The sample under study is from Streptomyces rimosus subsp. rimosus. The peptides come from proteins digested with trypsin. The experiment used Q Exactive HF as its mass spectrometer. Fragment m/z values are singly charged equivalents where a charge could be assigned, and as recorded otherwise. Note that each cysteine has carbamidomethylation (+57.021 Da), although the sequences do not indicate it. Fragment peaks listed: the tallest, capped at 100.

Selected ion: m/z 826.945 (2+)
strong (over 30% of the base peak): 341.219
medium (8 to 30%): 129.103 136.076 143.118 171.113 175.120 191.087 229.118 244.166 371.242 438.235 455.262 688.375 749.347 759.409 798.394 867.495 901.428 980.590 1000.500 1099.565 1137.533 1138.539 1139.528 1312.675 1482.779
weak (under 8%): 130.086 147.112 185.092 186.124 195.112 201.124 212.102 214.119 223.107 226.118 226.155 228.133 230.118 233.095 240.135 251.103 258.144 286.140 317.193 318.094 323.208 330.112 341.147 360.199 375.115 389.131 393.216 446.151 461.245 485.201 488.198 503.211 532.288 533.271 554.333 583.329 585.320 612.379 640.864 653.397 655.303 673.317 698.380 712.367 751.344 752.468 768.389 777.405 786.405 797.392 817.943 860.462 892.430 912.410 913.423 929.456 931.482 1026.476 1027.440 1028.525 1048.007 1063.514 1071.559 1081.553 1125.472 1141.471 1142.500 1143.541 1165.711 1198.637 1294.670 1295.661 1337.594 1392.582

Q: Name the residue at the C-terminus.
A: Lysine, i.e. K.

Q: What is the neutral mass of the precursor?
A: The expression (m/z − 1.00728) × 2 evaluates to 1651.875 Da.

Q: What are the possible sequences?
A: VASDDGKLDVVVNPPK
Est. probability: 99%

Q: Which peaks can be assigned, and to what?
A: 129.103 y1-H2O, 130.086 y1-NH3, 143.118 a2, 147.112 y1, 171.113 b2, 186.124 internal GK, 195.112 internal PP, 201.124 internal LD-CO, 212.102 internal NP, 214.119 internal VN, 226.155 y2-H2O, 229.118 internal LD, 240.135 b3-H2O, 244.166 y2, 258.144 b3, 318.094 internal SDD, 323.208 y3-H2O, 341.219 y3, 375.115 internal SDDG, 389.131 internal ASDD, 438.235 y4-NH3, 455.262 y4, 488.198 b5, 554.333 y5, 640.864 y12++, 653.397 y6, 655.303 b7-H2O, 673.317 b7, 698.380 y13++, 752.468 y7, 768.389 b8-H2O, 777.405 y15++, 786.405 b8, 817.943 parent-H2O++, 867.495 y8, 901.428 b9, 980.590 y9, 1000.500 b10, 1081.553 b11-H2O, 1099.565 b11, 1165.711 y11, 1198.637 b12, 1294.670 b13-H2O, 1295.661 b13-NH3, 1312.675 b13, 1482.779 y14

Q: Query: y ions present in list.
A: y1, y2, y3, y4, y5, y6, y7, y8, y9, y11, y12, y13, y14 and y15.

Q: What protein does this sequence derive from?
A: Organic hydroperoxide resistance protein OhrB (ohrB, A0ABY3Z893), residues 24 to 39.

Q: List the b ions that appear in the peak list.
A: b2, b3, b5, b7, b8, b9, b10, b11, b12 and b13.